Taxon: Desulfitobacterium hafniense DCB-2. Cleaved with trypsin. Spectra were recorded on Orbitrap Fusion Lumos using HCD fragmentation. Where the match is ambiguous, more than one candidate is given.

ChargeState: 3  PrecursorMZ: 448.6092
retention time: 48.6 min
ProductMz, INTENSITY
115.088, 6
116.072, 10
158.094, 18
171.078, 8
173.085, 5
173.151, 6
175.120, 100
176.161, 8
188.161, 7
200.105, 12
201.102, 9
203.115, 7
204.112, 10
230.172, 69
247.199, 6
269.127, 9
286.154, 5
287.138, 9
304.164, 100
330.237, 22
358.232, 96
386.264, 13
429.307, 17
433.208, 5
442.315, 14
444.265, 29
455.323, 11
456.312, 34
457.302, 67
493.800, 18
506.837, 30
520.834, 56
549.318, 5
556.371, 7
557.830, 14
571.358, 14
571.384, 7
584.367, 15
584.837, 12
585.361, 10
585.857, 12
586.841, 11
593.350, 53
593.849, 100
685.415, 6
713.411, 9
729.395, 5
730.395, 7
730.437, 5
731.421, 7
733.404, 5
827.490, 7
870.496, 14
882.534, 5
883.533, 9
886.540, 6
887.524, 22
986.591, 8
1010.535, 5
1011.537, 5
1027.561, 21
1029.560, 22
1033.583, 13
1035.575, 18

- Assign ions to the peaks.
  m/z 158.094: y1-NH3
m/z 175.120: y1
m/z 230.172: whole tag
m/z 286.154: y2-H2O
m/z 287.138: y2-NH3
m/z 304.164: y2
m/z 330.237: a1
m/z 358.232: b1
m/z 429.307: a2
m/z 433.208: y3
m/z 444.265: y5^2+
m/z 455.323: int PK(+229.16)
m/z 456.312: b4^2+
m/z 457.302: b2
m/z 493.800: y6^2+
m/z 520.834: b5^2+
m/z 584.367: int PK(+229.16)E
m/z 585.361: b6^2+
m/z 585.857: b6^2+ isotope
m/z 713.411: int PK(+229.16)EE
m/z 870.496: y5-NH3
m/z 887.524: y5
m/z 986.591: y6

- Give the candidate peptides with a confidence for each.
  (+229.16)-QVPK(+229.16)EER
Conf.: 98%